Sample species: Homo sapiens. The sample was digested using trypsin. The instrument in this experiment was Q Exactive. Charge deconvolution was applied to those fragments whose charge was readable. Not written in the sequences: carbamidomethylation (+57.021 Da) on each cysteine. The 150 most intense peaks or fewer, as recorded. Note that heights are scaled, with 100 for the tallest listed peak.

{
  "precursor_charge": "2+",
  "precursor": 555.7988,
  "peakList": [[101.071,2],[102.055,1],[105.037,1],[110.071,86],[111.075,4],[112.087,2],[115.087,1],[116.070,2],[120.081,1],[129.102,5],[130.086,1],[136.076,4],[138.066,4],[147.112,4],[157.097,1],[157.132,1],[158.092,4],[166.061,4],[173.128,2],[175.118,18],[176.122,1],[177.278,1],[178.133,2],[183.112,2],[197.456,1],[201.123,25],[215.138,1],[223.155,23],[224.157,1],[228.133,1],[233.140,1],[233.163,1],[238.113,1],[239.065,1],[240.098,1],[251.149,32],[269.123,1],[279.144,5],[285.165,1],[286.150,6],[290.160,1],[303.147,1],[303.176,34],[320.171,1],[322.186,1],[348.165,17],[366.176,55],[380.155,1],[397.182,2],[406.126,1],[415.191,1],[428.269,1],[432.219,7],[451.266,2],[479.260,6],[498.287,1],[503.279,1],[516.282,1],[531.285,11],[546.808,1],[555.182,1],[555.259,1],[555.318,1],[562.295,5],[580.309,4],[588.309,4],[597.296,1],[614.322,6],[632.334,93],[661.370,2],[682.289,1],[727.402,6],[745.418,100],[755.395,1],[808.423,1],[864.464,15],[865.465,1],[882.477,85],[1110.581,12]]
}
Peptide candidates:
1. DIHLTVEQR [99%]
Chemical formula: C47H79N15O16; Calculated mass: 1109.5829 Da; Precursor mass error: +0.1 ppm; Matched intensity: 90%; Bond coverage: 8 of 8; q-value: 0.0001; Species: Homo sapiens
Peak assignments: imm. Q at 101.07, imm. E at 102.06, imm. H at 110.07, imm. H isotope at 111.08, imm. R-NH3 at 112.09, y1-NH3 at 158.09, y1 at 175.12, y1 isotope at 176.12, a2 at 201.12, internal-LT at 215.14, internal-IH-CO at 223.16, internal-IH-CO isotope at 224.16, internal-IH at 251.15, y2-H2O at 285.17, y2-NH3 at 286.15, y2 at 303.18, b3-H2O at 348.17, b3 at 366.18, y3-NH3 at 415.19, y3 at 432.22, a4 at 451.27, b4 at 479.26, y8++ at 498.29, y4 at 531.29, b5-H2O at 562.30, b5 at 580.31, y5-H2O at 614.32, y5 at 632.33, b6-H2O at 661.37, y6-H2O at 727.40, y6 at 745.42, b7 at 808.42, y7-H2O at 864.46, y7-H2O isotope at 865.47, y7 at 882.48, precursor at 1110.58